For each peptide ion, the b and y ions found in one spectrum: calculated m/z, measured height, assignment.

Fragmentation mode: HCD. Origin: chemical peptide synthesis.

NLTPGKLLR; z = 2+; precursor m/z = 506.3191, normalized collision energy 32
175.119 (4) y1
228.134 (33) b2
288.203 (1) y2
293.705 (1) y5^2
329.182 (14) b3
342.232 (26) y6^2
392.756 (22) y7^2
401.287 (3) y3
449.298 (1) y8^2
529.382 (2) y4
586.404 (6) y5
683.456 (100) y6
784.504 (31) y7

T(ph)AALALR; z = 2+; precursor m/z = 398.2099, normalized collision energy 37
175.119 (43) y1
236.666 (2) y4^2
253.058 (2) b2
272.184 (3) y5^2
288.203 (10) y2
324.096 (1) b3
359.240 (45) y3
472.324 (100) y4
543.361 (59) y5
614.398 (51) y6

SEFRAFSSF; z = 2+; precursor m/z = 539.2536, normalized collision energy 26
166.086 (100) y1
217.082 (35) b2
253.118 (66) y2
340.150 (15) y3
364.150 (1) b3
369.682 (2) b6^2
413.198 (5) b7^2
456.714 (5) b8^2
487.219 (3) y4
520.251 (9) b4
558.256 (2) y5
591.289 (11) b5
714.357 (10) y6
738.357 (61) b6
825.389 (82) b7
861.425 (63) y7
912.421 (96) b8
990.468 (2) y8

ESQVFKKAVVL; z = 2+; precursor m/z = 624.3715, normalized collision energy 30
132.102 (12) y1
217.082 (20) b2
231.170 (100) y2
330.239 (5) y3
345.140 (74) b3
444.209 (31) b4
452.305 (5) y8^2
459.756 (10) b8^2
509.290 (45) b9^2
516.334 (23) y9^2
529.371 (21) y5
558.824 (49) b10^2
559.850 (34) y10^2
591.277 (7) b5
657.466 (28) y6
719.372 (6) b6
804.534 (55) y7
847.467 (9) b7
903.603 (23) y8
918.504 (21) b8
1017.573 (50) b9

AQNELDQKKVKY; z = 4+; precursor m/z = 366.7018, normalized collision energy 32
182.081 (63) y1
200.103 (73) b2
265.169 (3) y6^3
269.173 (2) y4^2
303.512 (4) y7^3
310.176 (67) y2
314.146 (30) b3
333.221 (6) y5^2
341.206 (2) y8^3
397.250 (28) y6^2
409.245 (20) y3
443.188 (25) b4
454.764 (100) y7^2
511.306 (32) y8^2
537.340 (35) y4
575.827 (12) y9^2
632.848 (2) y10^2
665.434 (34) y5
793.493 (5) y6
908.520 (8) y7

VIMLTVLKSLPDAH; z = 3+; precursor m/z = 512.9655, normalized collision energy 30
156.077 (35) y1
213.160 (34) b2
227.114 (31) y2
344.200 (5) b3
439.194 (33) y4
440.748 (4) y8^2
490.282 (7) y9^2
540.806 (26) y10^2
552.278 (6) y5
558.332 (6) b5
597.348 (24) y11^2
639.310 (20) y6
662.868 (100) y12^2
719.410 (21) y13^2
767.405 (21) y7
880.489 (17) y8
979.557 (7) y9
1080.605 (11) y10
1193.689 (3) y11